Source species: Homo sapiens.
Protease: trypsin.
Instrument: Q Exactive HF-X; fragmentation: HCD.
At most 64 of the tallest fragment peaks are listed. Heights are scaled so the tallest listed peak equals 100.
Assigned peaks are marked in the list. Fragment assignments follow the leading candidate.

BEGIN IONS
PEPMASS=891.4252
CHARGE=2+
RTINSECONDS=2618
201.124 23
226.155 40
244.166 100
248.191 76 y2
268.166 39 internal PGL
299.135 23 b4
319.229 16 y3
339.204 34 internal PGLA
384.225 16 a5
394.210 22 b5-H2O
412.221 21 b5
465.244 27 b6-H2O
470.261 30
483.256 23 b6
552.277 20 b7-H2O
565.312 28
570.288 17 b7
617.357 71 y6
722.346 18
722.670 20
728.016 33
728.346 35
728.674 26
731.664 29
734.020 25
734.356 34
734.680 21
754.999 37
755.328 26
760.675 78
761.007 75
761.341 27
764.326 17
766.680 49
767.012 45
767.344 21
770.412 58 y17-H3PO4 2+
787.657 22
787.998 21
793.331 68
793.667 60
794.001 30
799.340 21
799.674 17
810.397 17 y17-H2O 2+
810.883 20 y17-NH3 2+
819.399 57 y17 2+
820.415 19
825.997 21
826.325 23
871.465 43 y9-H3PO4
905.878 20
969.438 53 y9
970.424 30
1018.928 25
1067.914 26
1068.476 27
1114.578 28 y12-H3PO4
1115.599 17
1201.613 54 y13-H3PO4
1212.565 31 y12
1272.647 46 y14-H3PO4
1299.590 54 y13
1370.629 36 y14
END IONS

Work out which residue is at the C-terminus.
That is lysine (K).

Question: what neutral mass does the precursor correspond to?
1780.836 Da, the result of (m/z minus 1.00728) times 2.

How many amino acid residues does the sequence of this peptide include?
19 residues long.

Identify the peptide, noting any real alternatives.
* GSPGLASGSVGQS[Phospho]PNSAPK[Label:2H(4)] [99%]

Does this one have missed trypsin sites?
No.

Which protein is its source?
Scavenger receptor class F member 1 (SCARF1, Q14162), residues 741 to 759.

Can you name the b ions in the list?
b4, b5, b6 and b7.